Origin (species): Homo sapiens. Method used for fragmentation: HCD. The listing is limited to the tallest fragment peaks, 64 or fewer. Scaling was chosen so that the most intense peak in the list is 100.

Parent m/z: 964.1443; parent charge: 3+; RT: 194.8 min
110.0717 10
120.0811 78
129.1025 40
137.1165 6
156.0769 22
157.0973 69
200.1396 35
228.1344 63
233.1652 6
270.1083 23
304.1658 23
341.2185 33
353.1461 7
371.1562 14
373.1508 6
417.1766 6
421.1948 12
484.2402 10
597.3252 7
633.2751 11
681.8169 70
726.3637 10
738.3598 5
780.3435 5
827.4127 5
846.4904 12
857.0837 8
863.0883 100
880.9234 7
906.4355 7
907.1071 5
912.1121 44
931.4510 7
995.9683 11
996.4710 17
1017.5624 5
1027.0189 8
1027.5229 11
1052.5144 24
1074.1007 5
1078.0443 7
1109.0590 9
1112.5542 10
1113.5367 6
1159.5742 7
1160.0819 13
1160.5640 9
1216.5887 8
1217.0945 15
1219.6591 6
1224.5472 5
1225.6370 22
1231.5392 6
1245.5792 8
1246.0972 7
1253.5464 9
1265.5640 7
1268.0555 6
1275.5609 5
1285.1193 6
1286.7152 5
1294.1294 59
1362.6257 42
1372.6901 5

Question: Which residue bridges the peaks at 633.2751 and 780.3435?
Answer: Gap: 147.0684 | Match: phenylalanine (F) | Residue mass: 147.0684

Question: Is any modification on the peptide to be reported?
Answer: Yes. Mods: carbamylation on the N-terminus.

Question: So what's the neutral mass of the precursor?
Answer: The neutral mass is 2889.411 Da, from (m/z − 1.00728) × 3.

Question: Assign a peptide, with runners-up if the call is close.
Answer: (carb)-IFPGDTILETGEVIPPMKEFPDQHH
Estimated confidence: confident

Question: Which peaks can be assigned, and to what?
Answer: 110.07 (imm H) | 120.08 (imm F) | 129.10 (a1) | 156.08 (y1) | 157.10 (b1) | 270.11 (int. PGD) | 304.17 (b2) | 371.16 (int. PGDT) | 417.18 (int. FPGD) | 421.19 (y3) | 484.24 (int. PGDTI) | 597.33 (int. PGDTIL) | 633.28 (y5) | 681.82 (y11²⁺) | 738.36 (y12²⁺) | 780.34 (y6) | 863.09 (y23³⁺) | 880.92 (y15²⁺) | 912.11 (y24³⁺) | 931.45 (y16²⁺) | 995.97 (y17²⁺) | 996.47 (y17²⁺ iso1) | 1052.51 (y18²⁺) | 1109.06 (y19²⁺) | 1112.55 (b10-H2O) | 1159.57 (y20²⁺) | 1160.08 (y20²⁺ iso1) | 1217.09 (y21²⁺) | 1265.56 (y10) | 1285.12 (y23-H2O²⁺) | 1294.13 (y23²⁺) | 1362.63 (y11)